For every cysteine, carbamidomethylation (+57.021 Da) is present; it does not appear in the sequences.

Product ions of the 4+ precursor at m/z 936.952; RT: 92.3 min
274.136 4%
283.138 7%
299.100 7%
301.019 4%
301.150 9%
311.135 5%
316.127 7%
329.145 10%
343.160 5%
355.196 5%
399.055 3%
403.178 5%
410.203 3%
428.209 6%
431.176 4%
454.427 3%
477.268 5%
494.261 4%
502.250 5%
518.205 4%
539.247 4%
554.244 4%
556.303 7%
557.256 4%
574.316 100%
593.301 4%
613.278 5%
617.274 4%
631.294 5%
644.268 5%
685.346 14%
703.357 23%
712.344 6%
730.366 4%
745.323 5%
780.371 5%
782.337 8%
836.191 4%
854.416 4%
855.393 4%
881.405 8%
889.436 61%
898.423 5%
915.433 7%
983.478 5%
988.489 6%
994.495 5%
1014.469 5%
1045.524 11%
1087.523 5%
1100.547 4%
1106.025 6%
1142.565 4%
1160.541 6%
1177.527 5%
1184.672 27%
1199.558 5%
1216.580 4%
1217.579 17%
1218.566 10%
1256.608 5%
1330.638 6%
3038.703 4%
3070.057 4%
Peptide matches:
#1 VSSVEDLNANGFSTLTTQAHQDVIGN(+0.98)GVWEPSGSVK	0.90
Monoisotopic mass: 3743.7915 Da | Intensity explained: 67% | Backbone bonds with an ion: 16 of 35 | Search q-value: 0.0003 | Taxon: Nitrospira moscoviensis | Order not fixed by the main ion series: V1-S3, V4-E5, N8-A9, N10-F12, S13-L15, T16-V23, S32-K36
Assignments: 574.316 = y6, 889.436 = y8, 703.357 = y7, 1217.579 = y12, 685.346 = y7-H2O, 1045.524 = y10, 329.145 = internal-GN(+0.98)GV, 301.150 = internal-TQA, 915.433 = b9, 316.127 = internal-WE, 556.303 = y6-H2O, 283.138 = internal-TQA-H2O, 712.344 = b7-H2O, 1330.638 = y13, 428.209 = internal-PSGSV, 988.489 = y9, 1160.541 = y11, 1106.025 = y21++, 355.196 = b4-H2O, 1199.558 = y12-H2O, 477.268 = y5, 1256.608 = y24++, 343.160 = internal-DLN, 403.178 = internal-SSVE, 898.423 = b9-NH3, 502.250 = b5, 1142.565 = y11-H2O, 730.366 = b7, 617.274 = b6, 274.136 = b3, 431.176 = internal-SVED

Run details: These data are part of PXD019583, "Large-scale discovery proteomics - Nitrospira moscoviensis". The analysed material came from Nitrospira moscoviensis. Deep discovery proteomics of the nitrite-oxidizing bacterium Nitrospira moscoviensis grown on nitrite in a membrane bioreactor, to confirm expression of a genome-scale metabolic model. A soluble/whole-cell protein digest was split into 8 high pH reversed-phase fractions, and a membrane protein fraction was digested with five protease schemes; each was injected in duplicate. Sample details: run type: fraction series; strain: M-1; genome: NZ_CP011801.1; material: cells; medium: NOB mineral salts medium with nitrite; setting: membrane bioreactor, steady state; extract: soluble protein fraction, high pH reversed-phase fractionated; fraction: high pH fraction 7. Digestion: trypsin. Spectrometer: Q Exactive.